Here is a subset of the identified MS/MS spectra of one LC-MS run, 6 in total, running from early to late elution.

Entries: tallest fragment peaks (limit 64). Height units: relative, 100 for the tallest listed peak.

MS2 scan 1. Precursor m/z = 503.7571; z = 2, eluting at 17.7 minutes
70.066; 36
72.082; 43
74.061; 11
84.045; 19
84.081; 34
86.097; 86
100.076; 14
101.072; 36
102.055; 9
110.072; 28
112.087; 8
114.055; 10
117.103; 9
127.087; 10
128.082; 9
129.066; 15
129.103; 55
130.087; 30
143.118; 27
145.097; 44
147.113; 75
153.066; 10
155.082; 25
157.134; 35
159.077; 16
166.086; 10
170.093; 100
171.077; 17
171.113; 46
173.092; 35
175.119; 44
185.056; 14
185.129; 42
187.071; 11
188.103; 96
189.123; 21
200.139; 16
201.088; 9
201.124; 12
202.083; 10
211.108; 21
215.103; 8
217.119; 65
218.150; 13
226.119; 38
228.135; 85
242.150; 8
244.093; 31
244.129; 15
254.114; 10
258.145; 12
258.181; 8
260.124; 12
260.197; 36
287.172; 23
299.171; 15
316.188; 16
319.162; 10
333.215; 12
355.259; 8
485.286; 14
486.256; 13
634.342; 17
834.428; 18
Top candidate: ATAETAESVK 0.99
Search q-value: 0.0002
Fragment annotation:
- y(1), 147.113
- y(1)-H2O, 129.103
- a(2), 145.097
- Imm-V, 72.082
- b(3)-H2O, 226.119
- b(2), 173.092
- Imm-K-NH3, 84.081
- y(1)-NH3, 130.087
- b(2)-H2O, 155.082
- Imm-E-H2O, 84.045
- y(8), 834.428
- y(6), 634.342
- y(3)-NH3, 316.188
- b(3), 244.129
- y(3), 333.215
- y(5)-H2O++, 258.145
- Imm-T, 74.061
- Imm-E, 102.055

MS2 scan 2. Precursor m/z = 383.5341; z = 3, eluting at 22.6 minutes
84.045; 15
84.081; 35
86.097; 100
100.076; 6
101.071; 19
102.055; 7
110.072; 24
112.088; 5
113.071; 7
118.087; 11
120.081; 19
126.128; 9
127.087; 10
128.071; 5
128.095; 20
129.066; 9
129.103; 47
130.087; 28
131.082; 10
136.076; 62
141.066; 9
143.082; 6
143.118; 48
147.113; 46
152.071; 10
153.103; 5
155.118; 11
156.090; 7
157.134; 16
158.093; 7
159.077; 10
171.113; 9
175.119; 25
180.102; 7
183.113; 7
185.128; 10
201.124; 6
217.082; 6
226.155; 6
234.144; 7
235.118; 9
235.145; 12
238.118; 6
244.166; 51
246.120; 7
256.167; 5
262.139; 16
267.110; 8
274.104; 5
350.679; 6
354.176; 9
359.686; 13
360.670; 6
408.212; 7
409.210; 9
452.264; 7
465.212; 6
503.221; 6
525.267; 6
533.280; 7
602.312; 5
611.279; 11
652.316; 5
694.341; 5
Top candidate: GIYPHEPAHK 0.98
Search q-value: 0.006
Fragment annotation:
- Imm-L/I, 86.097
- Imm-Y, 136.076
- a(2), 143.118
- y(1)-H2O, 129.103
- y(1), 147.113
- Imm-K-NH3, 84.081
- y(1)-NH3, 130.087
- Imm-H, 110.072
- Imm-E-H2O, 84.045
- y(6)++, 359.686
- b(2), 171.113
- y(4), 452.264
- Imm-E, 102.055
- y(7)++, 408.212
- y(6)-H2O++, 350.679
- b(2)-H2O, 153.103

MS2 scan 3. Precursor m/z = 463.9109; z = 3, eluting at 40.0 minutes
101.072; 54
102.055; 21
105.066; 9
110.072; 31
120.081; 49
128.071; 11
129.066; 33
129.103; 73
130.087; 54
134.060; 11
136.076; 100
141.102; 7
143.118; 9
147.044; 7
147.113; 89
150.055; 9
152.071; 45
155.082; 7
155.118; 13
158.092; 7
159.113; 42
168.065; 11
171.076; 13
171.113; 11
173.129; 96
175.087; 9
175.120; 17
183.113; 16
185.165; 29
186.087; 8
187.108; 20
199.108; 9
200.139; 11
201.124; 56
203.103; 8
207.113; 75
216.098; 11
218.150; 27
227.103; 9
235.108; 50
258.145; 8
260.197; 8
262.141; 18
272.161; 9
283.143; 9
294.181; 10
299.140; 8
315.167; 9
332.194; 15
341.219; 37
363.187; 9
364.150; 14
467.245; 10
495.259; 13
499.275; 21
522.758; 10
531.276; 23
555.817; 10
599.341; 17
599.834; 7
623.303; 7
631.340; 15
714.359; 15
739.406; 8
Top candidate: GASIQRPGM(ox)LTDK 0.99
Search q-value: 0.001
Fragment annotation:
- y(1), 147.113
- y(1)-H2O, 129.103
- y(1)-NH3, 130.087
- a(2), 101.072
- b(2), 129.066
- y(9)++, 531.276
- y(9)-CH4SO++, 499.275
- y(2), 262.141
- y(11)++, 631.340
- b(3), 216.098
- y(8)++, 467.245
- y(9)-NH3++, 522.758
- internal-ASI, 272.161
- y(3), 363.187
- y(5), 623.303

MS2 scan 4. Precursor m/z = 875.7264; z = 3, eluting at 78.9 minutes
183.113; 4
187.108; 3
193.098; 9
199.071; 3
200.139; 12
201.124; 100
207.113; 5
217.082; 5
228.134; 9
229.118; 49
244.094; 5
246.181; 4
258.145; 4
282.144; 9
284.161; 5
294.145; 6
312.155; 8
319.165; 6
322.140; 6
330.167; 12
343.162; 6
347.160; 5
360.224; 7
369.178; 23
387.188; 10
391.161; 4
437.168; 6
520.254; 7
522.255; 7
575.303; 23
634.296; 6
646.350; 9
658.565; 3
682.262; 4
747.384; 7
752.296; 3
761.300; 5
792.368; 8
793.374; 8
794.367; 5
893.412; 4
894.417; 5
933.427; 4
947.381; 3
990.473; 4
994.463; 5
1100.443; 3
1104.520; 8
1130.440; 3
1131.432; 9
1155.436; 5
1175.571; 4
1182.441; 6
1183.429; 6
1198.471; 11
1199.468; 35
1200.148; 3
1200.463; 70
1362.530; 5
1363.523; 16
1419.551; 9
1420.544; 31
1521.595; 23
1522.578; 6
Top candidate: NLDETMNESTVSEANGDATAPTTEK 0.90
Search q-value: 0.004
Fragment annotation:
- y(5), 575.303
- a(2), 200.139
- b(2), 228.134
- y(6), 646.350
- y(11), 1104.520
- y(7), 747.384
- b(3), 343.162
- y(2)-H2O, 258.145
- y(12), 1175.571
- y(10), 990.473
- b(8), 947.381

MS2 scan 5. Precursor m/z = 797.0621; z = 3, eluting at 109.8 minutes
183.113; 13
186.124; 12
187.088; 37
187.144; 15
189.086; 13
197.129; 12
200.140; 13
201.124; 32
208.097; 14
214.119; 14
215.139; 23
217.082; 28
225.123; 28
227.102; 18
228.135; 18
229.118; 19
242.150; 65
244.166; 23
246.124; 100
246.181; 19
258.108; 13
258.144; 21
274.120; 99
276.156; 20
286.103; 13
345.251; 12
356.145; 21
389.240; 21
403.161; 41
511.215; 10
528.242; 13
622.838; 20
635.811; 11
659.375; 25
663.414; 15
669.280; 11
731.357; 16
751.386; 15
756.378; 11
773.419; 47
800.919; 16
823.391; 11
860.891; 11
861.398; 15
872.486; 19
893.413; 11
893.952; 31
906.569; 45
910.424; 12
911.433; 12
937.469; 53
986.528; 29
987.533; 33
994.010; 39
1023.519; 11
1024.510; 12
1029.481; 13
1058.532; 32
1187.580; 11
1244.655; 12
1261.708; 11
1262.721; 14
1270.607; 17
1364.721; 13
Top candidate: SWELSGEVAADQRDQNTLLEK 0.90
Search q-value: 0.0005
Fragment annotation:
- a(2), 246.124
- b(2), 274.120
- y(17)++, 937.469
- b(3), 403.161
- y(18)++, 994.010
- y(19)++, 1058.532
- y(16)++, 893.952
- y(2)-H2O, 258.144
- y(3), 389.240
- y(10)++, 622.838
- y(2), 276.156
- y(14)++, 800.919
- y(13)++, 751.386
- internal-AAD, 258.108
- y(10), 1244.655
Looks chimeric with: LQESEVHSIYTLNVNGQEVVK (3+, m/z 796.08): b(2) 242.150, y(2) 246.181, y(3) 345.251, y(6) 659.375, y(7) 773.419, b(7) 823.391, y(8) 872.486, b(8) 910.424, y(9) 986.528, b(9) 1023.519

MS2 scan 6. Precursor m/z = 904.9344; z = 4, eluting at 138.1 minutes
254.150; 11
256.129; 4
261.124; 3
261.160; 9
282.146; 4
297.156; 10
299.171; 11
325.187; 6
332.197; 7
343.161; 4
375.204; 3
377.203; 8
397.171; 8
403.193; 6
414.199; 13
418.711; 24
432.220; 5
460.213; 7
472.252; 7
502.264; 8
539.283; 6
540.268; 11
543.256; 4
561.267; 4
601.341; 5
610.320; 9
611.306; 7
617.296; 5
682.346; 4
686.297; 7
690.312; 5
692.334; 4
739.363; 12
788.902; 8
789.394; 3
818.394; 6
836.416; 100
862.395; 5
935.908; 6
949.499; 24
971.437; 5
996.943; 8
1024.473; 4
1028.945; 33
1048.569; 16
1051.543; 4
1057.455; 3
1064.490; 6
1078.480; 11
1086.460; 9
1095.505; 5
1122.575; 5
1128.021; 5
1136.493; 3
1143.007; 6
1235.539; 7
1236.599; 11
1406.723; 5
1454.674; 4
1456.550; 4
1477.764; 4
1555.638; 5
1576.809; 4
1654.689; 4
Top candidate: ANLDPSAFVVYQGHHGDAGAEM(ox)ADVVLPGAAYTEK 0.90
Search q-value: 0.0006
Fragment annotation:
- y(8), 836.416
- y(8)++, 418.711
- y(9), 949.499
- y(10), 1048.569
- b(4), 414.199
- y(7), 739.363
- b(3), 299.171
- y(4), 540.268
- internal-PGAA, 297.156
- internal-PSAFV, 502.264
- b(4)-NH3, 397.171
- y(3), 377.203
- b(24)++, 1235.539
- y(5), 611.306
- y(22)++, 1128.021
- internal-PSA, 256.129
- internal-NLD, 343.161
- b(3)-NH3, 282.146
- internal-PGAAYT, 561.267
- y(6), 682.346

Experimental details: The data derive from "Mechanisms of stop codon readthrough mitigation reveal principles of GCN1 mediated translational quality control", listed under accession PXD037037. Organisms in this study: Caenorhabditis elegans and Homo sapiens. Proteins were subjected to digestion with trypsin. Instrument: Q Exactive HF, HCD.